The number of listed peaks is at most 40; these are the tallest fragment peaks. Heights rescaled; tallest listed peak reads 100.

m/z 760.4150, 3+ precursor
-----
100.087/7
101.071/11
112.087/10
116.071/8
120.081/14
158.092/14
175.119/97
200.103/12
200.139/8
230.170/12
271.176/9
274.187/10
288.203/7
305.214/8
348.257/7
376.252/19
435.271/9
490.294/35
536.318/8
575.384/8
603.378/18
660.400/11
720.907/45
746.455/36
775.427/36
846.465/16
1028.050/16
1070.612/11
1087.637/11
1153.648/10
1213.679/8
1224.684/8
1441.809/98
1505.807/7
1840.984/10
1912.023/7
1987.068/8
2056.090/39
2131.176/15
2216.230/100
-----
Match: (tmtpro)-ANIGDAQAM(ox)GQRPITFLR
Probability: 99%
Modifications: a TMTpro tag on the N-terminus and oxidation on M9
Precursor mass error: +2.4 ppm
Matched intensity: 49%
Protein: Alanine aminotransferase 1 (GPT, P24298)
Location: 66-83
Species: Homo sapiens
Observed mass: 2278.223 Da
Stretches of unproven order: Q7-M9, G10-R12, P13-I14
Explained peaks: y1 (175.119), y6 (746.455), b5 (775.427), b2 (490.294), b1 (376.252), b3 (603.378), b6 (846.465), y1-NH3 (158.092), immonium F (120.081), int AQ (200.103), immonium Q (101.071), y9-NH3 (1070.612), y9 (1087.637), b4 (660.400), immonium R-NH3 (112.087), y3 (435.271), y2-NH3 (271.176), whole tag (305.214), y4 (536.318), a3 (575.384), a1 (348.257), y2 (288.203)

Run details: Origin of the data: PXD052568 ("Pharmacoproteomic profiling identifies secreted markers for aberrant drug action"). Sample: Homo sapiens. Conditions of this sample: strain: HepaRG. Digest: trypsin.